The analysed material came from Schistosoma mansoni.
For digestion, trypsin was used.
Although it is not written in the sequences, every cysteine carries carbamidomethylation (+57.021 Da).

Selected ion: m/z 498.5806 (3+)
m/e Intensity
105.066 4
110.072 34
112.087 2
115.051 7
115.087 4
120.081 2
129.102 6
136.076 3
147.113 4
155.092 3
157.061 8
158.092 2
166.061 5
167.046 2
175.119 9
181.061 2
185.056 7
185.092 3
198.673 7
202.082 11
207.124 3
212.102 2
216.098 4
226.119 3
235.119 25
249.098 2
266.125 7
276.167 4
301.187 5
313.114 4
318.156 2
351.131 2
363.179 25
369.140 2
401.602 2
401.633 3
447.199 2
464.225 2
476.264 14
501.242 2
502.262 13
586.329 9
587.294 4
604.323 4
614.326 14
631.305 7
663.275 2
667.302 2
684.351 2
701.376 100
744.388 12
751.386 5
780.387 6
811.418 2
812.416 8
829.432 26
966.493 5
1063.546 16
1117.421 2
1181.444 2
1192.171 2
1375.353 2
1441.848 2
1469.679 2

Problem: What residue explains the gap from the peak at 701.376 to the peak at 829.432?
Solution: Subtraction gives 128.056, which matches the residue mass of glutamine (Q) (128.059).

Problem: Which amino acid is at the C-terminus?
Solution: The residue is arginine (R).

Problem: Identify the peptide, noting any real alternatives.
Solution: SNQTPHQPQLGMR
Confidence in the match: almost certain, 99%

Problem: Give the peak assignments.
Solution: [(175.119, "y1"), (363.179, "y3"), (476.264, "y4"), (604.323, "y5"), (701.376, "y6"), (829.432, "y7"), (966.493, "y8"), (1063.546, "y9"), (202.082, "b2"), (158.092, "y1-NH3"), (587.294, "y5-NH3"), (684.351, "y6-NH3"), (185.056, "b2-NH3"), (313.114, "b3-NH3"), (207.124, "int PH-CO"), (226.119, "int QP"), (235.119, "int PH"), (266.125, "int HQ"), (464.225, "int QTPH"), (110.072, "Imm-H"), (112.087, "Imm-R-NH3")]

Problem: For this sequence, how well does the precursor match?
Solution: Using the theoretical m/z of 498.5808, one obtains an error of -0.4 ppm.

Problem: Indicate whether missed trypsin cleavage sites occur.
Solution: Zero.

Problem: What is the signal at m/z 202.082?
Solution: The ion observed at m/z 202.082 is b2. It represents the first 2 residues (SN), charge 1+.